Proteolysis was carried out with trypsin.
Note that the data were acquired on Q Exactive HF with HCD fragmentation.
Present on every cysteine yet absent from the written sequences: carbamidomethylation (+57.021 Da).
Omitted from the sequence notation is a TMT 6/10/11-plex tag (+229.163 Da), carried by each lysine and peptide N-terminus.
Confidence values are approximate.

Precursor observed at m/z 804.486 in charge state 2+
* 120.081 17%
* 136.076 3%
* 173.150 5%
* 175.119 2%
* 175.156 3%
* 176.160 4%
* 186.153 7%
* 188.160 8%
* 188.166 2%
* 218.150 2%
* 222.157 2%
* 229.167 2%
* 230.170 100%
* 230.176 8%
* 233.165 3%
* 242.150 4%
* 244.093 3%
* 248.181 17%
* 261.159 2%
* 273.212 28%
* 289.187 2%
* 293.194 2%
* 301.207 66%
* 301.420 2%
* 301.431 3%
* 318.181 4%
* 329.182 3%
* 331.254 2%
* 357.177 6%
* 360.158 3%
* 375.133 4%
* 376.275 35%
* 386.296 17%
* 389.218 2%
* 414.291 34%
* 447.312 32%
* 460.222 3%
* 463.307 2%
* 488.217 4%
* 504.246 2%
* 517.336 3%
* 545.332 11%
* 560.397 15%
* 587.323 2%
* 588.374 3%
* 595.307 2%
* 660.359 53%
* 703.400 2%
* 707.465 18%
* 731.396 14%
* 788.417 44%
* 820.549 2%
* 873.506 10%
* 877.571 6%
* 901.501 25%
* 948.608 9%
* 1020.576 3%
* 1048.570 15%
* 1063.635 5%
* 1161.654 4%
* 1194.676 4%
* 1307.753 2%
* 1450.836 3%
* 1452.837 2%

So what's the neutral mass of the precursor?
Taking the proton mass 1.00728 off the m/z and then multiplying by 2 gives 1606.957 Da.

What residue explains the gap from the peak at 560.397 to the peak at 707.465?
Taking the difference yields 147.068, in agreement with phenylalanine (F), residue mass 147.068.

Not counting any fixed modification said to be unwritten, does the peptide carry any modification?
The answer is no.

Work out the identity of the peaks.
376.275 [y(1) +K] | 447.312 [y(2) +A] | 560.397 [y(3) +I] | 707.465 [y(4) +F] | 820.549 [y(5) +I] | 877.571 [y(6) +G] | 948.608 [y(7) +A] | 1063.635 [y(8) +D] | 1194.676 [y(9) +M] | 1307.753 [y(10) +I] | 301.207 [b(1) +A] | 414.291 [b(2) +I] | 545.332 [b(3) +M] | 660.359 [b(4) +D] | 731.396 [b(5) +A] | 788.417 [b(6) +G] | 901.501 [b(7) +I] | 1048.570 [b(8) +F] | 1161.654 [b(9) +I] | 273.212 [a(1)] | 386.296 [a(2)] | 517.336 [a(3)] | 703.400 [a(5)] | 873.506 [a(7)] | 1020.576 [a(8)] | 233.165 [int(IF-CO)] | 242.150 [int(AGI)] | 244.093 [int(DAG)] | 261.159 [int(IF)] | 318.181 [int(GIF)] | 357.177 [int(DAGI)] | 360.158 [int(IMD)] | 375.133 [int(MDAG)] | 389.218 [int(AGIF)] | 120.081 [Imm-F] | 230.170 [tag ion]

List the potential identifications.
AIMDAGIFIAK
Chance of being right: 99%

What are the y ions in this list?
y1, y2, y3, y4, y5, y6, y7, y8, y9 and y10.

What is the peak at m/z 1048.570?
m/z 1048.570 is labelled b(8), which refers to the first 8 residues (AIMDAGIF), charge 1+.

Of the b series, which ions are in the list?
b1, b2, b3, b4, b5, b6, b7, b8 and b9.

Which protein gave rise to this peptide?
Phosphatidylinositol-3-phosphate phosphatase MTMR7 (Mtmr7, Q9Z2C9), residues 315 to 325.